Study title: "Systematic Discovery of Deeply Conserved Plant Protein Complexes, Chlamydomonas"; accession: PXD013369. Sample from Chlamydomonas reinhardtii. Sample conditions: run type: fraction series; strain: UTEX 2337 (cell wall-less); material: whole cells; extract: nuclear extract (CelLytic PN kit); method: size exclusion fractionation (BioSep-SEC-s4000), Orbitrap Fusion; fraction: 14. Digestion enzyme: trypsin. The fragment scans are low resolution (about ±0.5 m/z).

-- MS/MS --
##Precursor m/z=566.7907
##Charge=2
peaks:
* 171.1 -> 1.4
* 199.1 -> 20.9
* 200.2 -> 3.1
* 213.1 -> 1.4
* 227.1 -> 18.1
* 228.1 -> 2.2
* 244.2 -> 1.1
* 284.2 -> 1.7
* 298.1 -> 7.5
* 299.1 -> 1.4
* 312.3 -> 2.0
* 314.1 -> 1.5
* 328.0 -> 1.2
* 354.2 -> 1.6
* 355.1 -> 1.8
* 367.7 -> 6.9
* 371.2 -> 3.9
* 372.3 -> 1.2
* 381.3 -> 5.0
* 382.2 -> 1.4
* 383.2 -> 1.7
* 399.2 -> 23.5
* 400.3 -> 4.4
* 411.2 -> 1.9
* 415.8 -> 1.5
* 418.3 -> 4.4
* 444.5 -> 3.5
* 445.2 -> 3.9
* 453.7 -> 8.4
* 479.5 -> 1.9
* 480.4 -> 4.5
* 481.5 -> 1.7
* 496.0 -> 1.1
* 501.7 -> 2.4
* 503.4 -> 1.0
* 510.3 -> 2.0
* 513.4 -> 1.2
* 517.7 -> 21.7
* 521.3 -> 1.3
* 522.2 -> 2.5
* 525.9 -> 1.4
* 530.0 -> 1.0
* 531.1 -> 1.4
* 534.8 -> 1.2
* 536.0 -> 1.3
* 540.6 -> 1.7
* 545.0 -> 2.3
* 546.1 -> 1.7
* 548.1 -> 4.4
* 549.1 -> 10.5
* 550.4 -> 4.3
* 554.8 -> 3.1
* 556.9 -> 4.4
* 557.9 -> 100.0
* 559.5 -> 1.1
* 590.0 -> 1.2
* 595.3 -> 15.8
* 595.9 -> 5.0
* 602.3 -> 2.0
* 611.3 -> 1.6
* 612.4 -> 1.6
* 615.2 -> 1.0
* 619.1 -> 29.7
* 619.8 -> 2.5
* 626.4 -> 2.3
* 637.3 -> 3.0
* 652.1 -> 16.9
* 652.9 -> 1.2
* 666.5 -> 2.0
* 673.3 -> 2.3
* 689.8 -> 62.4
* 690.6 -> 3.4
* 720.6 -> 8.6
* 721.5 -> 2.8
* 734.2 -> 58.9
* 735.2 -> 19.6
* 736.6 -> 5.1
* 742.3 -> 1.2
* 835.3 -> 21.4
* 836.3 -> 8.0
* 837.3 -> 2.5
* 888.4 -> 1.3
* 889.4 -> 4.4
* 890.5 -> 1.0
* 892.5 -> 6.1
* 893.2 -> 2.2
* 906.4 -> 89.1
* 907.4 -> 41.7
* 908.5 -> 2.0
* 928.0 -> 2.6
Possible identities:
#1 LIATPDMM[+15.9949]PK [0.80]
#2 LIATPDM[+15.9949]MPK [0.20]
Too few site-determining ions to place the modification firmly.
Taxon: Chlamydomonas reinhardtii
Peak identities under the best match:
mz,ion
522.2,y4
637.3,y5
734.2,y6
367.7,y6^2
835.3,y7
418.3,y7^2
906.4,y8
453.7,y8^2
227.1,b2
298.1,b3
399.2,b4
889.4,b8
619.1,y5-18
381.3,b4-18
199.1,a2
371.2,a4
557.9,p-18^2
382.2,b4-18 isotope
400.3,b4 isotope
735.2,y6 isotope
836.3,y7 isotope
890.5,b8 isotope
907.4,y8 isotope